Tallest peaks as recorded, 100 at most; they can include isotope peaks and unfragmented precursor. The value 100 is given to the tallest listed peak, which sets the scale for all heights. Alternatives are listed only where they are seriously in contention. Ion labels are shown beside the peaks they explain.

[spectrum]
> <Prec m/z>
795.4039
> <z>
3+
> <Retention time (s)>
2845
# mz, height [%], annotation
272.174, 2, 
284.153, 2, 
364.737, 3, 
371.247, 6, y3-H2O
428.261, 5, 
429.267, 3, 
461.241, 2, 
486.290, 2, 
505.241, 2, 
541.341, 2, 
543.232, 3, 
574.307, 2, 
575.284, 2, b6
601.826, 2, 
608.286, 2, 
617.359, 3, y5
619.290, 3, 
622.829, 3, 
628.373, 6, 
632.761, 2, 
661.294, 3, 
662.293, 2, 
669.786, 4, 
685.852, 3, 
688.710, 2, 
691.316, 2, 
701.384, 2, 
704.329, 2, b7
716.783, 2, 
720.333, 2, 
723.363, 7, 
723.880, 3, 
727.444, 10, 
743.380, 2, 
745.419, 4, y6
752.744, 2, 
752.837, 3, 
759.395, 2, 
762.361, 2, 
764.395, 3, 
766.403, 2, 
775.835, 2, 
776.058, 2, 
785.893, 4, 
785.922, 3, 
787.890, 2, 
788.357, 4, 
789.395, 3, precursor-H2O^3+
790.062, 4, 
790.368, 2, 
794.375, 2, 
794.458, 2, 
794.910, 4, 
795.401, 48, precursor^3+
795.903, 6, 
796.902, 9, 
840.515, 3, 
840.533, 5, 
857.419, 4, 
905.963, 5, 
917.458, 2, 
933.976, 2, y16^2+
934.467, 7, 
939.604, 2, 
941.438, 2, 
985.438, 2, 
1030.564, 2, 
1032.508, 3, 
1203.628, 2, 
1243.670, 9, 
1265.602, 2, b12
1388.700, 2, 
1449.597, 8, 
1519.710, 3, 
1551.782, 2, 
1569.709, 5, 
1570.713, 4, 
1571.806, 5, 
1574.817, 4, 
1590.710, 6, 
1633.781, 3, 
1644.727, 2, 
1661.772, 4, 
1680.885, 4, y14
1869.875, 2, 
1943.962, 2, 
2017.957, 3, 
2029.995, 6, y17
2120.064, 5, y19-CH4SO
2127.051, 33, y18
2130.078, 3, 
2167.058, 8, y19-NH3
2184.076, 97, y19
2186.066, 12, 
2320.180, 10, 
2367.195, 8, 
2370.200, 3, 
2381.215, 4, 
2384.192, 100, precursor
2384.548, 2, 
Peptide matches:
1) TVGPYGETFNKAM(ox)VQQLDTLR (very high, 99%)
Molecular formula: C104H166N28O34S
Calculated monoisotopic mass: 2383.1842 Da
Mass error: +2.4 ppm
Bonds covered: 9 of 20
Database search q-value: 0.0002
Protein: Apolipoprotein A-IV (APOA4, Q32PJ2)
Protein positions: 306-326
Precursor neutral mass: 2383.190 Da
Order taken from the database: T1-V2, T8-A12, M13-Q15, L17-R21

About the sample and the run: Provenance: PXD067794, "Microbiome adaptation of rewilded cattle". The sample under study is from Bos taurus. Sample details: material: feces; setting: rewilded free-ranging herd, forest and coastal foraging; extract: microbial cell protein, in-gel tryptic digest. Digestion was done with trypsin. Run on timsTOF Pro.